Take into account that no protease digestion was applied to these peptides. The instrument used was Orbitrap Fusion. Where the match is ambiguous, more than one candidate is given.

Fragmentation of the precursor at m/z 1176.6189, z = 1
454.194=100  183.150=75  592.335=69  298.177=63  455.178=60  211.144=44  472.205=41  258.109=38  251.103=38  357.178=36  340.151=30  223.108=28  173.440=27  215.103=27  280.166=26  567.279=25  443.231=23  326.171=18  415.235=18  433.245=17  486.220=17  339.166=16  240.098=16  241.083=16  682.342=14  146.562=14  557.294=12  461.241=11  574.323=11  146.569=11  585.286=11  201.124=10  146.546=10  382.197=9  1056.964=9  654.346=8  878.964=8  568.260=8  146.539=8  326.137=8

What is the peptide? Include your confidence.
QEVDLPISYL [0.99]

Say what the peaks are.
| m/z | ion |
|---|---|
| 382.197 | y3 |
| 592.335 | y5 |
| 258.109 | b2 |
| 357.178 | b3 |
| 472.205 | b4 |
| 585.286 | b5 |
| 682.342 | b6 |
| 574.323 | y5-H2O |
| 567.279 | b5-H2O |
| 568.260 | b5-NH3 |
| 557.294 | a5 |
| 654.346 | a6 |
| 280.166 | internal PIS-H2O |
| 298.177 | internal PIS |
| 326.171 | internal DLP |
| 461.241 | internal PISY |

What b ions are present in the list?
b2, b3, b4, b5 and b6.